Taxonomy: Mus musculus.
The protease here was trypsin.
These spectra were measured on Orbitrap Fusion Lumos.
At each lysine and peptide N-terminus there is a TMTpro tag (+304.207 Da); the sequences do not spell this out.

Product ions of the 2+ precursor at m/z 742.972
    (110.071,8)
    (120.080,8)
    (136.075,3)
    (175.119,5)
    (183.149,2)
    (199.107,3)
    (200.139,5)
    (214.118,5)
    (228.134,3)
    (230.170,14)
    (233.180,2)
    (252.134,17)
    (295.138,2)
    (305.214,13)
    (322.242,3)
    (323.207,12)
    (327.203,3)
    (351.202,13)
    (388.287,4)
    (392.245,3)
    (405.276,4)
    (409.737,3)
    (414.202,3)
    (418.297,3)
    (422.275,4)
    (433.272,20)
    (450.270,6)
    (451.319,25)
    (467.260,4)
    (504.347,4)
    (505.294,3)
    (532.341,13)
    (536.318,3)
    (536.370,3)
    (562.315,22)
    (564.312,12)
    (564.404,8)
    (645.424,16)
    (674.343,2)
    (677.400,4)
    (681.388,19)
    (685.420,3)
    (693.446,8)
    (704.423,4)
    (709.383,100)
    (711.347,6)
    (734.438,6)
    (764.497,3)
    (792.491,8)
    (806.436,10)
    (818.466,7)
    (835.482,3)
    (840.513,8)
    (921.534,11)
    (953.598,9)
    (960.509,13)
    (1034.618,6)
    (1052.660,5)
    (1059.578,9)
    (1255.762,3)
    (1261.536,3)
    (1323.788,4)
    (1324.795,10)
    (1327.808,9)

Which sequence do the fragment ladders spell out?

Precursor record: m/z 742.972 | charge 2+ | neutral mass 1483.929 Da.

Starting from water plus a proton (19.018), the y series reads from the C-terminus:
y1 451.319: +432.301 = K(+304.21)
y2 564.404: +113.085 = L/I
y3 693.446: +129.042 = E
y4 840.513: +147.067 = F
y5 953.598: +113.085 = L/I
y6 1052.660: +99.062 = V
From the final y ion to the full peptide (MH+): 432.28 = Q with the terminal +304.21

b ladder (N-terminus first), start = proton (1.007):
b1 433.272: +432.265 = Q with the terminal +304.21
b2 532.341: +99.069 = V
b3 645.424: +113.083 = L/I
b4 792.491: +147.067 = F
b5 921.534: +129.043 = E
b6 1034.618: +113.084 = L/I
From the last b ion to the whole peptide (MH+, less water): 432.31 = K(+304.21)

Matched to QVLFELK, 1483.926 Da calc. These steps cannot tell L from I.

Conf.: high
Fragment assignments: 120.080: imm. F | 305.214: cleaved tag | 405.276: a1 | 433.272: b1 | 451.319: y1 | 504.347: a2 | 532.341: b2 | 564.404: y2 | 645.424: b3 | 693.446: y3 | 764.497: a4 | 792.491: b4 | 840.513: y4 | 921.534: b5 | 953.598: y5 | 1034.618: b6 | 1052.660: y6